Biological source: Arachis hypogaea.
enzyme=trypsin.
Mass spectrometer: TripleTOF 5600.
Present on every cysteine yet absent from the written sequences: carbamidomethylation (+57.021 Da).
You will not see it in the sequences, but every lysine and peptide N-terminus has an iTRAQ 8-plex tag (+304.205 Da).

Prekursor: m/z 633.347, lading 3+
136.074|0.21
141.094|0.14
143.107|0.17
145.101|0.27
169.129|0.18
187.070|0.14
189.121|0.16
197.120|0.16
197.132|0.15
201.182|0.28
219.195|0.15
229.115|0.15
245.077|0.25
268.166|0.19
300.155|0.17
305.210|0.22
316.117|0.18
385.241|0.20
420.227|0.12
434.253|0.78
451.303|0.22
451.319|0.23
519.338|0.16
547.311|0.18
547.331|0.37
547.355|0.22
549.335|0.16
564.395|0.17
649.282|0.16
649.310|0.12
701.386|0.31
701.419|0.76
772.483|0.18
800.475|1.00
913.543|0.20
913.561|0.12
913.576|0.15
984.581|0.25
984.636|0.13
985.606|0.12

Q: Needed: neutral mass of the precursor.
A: From (m/z − 1.00728) × 3 we get 1897.019 Da.

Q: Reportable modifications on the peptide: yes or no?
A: None to report.

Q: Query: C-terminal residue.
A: Valine, V.

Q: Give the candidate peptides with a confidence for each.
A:
* ELPGVLALDEATPVAV (99%)

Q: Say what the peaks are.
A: y2 at 189.121 | y4 at 385.241 | b1 at 434.253 | b2 at 547.331 | b4 at 701.419 | b5 at 800.475 | b6 at 913.561 | b7 at 984.581 | a2 at 519.338 | a5 at 772.483 | internal-LD at 229.115 | internal-DE at 245.077 | internal-LPG at 268.166 | internal-ALD at 300.155 | internal-DEA at 316.117 | intact tag at 305.210

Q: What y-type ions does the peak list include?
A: y2 and y4.

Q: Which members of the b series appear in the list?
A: b1, b2, b4, b5, b6 and b7.

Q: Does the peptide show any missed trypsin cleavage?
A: The peptide contains none.